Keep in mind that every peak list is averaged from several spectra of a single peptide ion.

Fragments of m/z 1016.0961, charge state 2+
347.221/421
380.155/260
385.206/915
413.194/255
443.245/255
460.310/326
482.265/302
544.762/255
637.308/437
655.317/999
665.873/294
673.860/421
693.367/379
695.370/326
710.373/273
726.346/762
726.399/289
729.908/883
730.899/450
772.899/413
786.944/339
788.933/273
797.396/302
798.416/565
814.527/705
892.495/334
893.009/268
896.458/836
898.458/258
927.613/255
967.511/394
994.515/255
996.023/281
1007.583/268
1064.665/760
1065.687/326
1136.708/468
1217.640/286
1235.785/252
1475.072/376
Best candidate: SPDLLEAAVAHIQLIIVTK
Chance of being right: 70%
Also possible: PSDLLEAAVAHIQLIIVTK (25%)
Marked peaks for the leading candidate: b6+ = 655.317 | a4+ = 385.206 | b14++ = 729.908 | b9+ = 896.458 | b7+ = 726.346 | y9+ = 1064.665 | y7+ = 814.527 | b6-H2O+ = 637.308 | y3+ = 347.221 | b10+ = 967.511 | b17++ = 892.495 | y4+ = 460.310 | b8+ = 797.396 | b12+ = 1217.640 | b17++ iso1 = 893.009 | p-NH3++ = 1007.583 | b4+ = 413.194 | y8+ = 927.613

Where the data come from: The origin of the sample is Zea mays. How were the ions fragmented? By CID.